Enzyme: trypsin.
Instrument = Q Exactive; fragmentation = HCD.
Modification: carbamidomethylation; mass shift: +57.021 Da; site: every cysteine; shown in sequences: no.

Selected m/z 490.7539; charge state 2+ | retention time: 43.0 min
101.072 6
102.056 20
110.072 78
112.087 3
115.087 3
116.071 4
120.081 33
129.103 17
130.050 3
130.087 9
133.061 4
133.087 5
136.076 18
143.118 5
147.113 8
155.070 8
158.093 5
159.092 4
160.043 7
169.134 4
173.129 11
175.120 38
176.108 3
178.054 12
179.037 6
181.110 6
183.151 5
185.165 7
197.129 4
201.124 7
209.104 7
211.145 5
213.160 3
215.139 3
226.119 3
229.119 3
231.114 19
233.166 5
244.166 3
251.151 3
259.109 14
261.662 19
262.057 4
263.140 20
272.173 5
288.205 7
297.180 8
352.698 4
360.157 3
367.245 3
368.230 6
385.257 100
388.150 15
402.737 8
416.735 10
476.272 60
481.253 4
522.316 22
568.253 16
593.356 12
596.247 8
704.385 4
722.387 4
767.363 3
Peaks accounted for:
175.120 → y1
288.205 → y2
385.257 → y3
522.316 → y4
261.662 → y4++
593.356 → y5
297.180 → y5++
259.109 → b2
388.150 → b3
596.247 → b5
158.093 → y1-NH3
367.245 → y3-H2O
368.230 → y3-NH3
704.385 → y6-H2O
352.698 → y6-H2O++
231.114 → a2
360.157 → a3
568.253 → a5
181.110 → AH-CO internal
183.151 → PL-CO internal
209.104 → AH internal
211.145 → PL internal
101.072 → imm(Q)
102.056 → imm(E)
110.072 → imm(H)
112.087 → imm(R-NH3)
120.081 → imm(F)
Top candidate: (-17.03)-QFEAHPLR (confidence 0.99)
Modified residues: cyclisation to pyroglutamate on the N-terminus
Calculated monoisotopic mass: 979.4876 Da
Bonds covered: 6 of 7
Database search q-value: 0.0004
Order taken from the database: Q1-F2